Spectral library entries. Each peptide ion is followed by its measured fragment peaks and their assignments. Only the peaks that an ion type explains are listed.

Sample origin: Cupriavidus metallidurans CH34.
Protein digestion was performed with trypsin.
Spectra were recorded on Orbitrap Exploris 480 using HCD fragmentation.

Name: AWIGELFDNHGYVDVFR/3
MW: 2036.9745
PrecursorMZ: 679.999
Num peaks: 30
159.092 146 Imm-W
171.113 142 internal IG
175.119 203 y1
187.070 92 internal GE
230.129 500 a2
258.123 999 b2
300.155 356 internal IGE
322.188 56 y2
421.257 317 y3
496.751 84 y8++
536.274 142 y4
553.772 82 y9++
611.293 106 y10++
635.347 77 y5
676.315 45 y11-NH3++
684.821 194 y11++
741.364 140 y12++
797.372 58 y13-NH3++
798.418 110 y6
805.876 80 y13++
825.884 70 y14-NH3++
826.381 94 y14-NH3++ 13C
834.391 322 y14++
855.435 505 y7
882.432 65 y15-NH3++
890.936 127 y15++
992.495 187 y8
1106.530 135 y9
1221.566 241 y10
1368.615 195 y11
Confidence in the match: firm, 99%

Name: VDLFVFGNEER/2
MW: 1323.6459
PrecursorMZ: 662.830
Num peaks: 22
175.119 259 y1
187.108 158 a2
201.123 88 internal DL-CO
215.102 327 b2
219.149 129 internal FV-CO
229.120 67 internal DL
233.164 162 internal LF-CO
247.144 67 internal FV
261.160 135 internal LF
300.192 48 a3
304.162 131 y2
328.187 374 b3
376.186 115 internal DLF
447.262 57 a4
475.256 100 b4
547.246 53 y4
604.268 348 y5
751.337 999 y6
850.407 682 y7
997.473 478 y8
1110.548 84 y9
1225.580 102 y10
Confidence in the match: firm, 99%

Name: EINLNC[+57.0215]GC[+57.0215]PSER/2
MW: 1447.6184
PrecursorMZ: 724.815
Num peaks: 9
175.118 492 y1
215.139 999 a2
225.122 219 b2-H2O
339.167 620 b3-H2O
488.247 639 y4
705.296 434 y6
865.328 430 y7
979.380 583 y8
1206.499 411 y10
Confidence in the match: firm, 99%

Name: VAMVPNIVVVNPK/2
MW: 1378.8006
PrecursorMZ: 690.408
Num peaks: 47
143.118 224 a2
147.113 62 y1
169.134 26 internal VP-CO
171.113 771 b2
171.149 19 internal VV-CO
175.089 33 internal AM-CO
184.108 48 internal PN-CO
197.128 32 internal VP
199.144 44 internal VV
200.140 29 internal NI-CO
203.085 96 internal AM
203.121 289 internal MV-CO
212.103 430 internal PN
214.118 17 internal VN
226.155 56 y2-H2O
228.135 32 internal NI
231.116 41 internal MV
244.165 229 y2
274.158 25 a3
302.153 898 b3
311.171 34 internal VPN
312.227 26 internal IVV
313.188 30 internal VVN
325.187 486 internal PNI
327.202 36 internal NIV
341.181 67 y3-NH3
358.208 244 y3
373.226 112 a4
401.221 45 b4
412.256 18 internal VVVN
424.256 440 internal VPNI
426.271 25 internal NIVV
440.247 15 y4-NH3
457.277 216 y4
481.783 21 y9-NH3++
490.300 177 y9++
523.323 391 internal PNIVV
539.838 26 y10++
556.346 244 y5
622.390 200 internal PNIVVV
655.413 257 y6
768.500 133 y7
882.539 136 y8
962.567 40 y9-NH3
979.592 999 y9
1078.669 63 y10
1209.694 40 y11
Confidence in the match: firm, 99%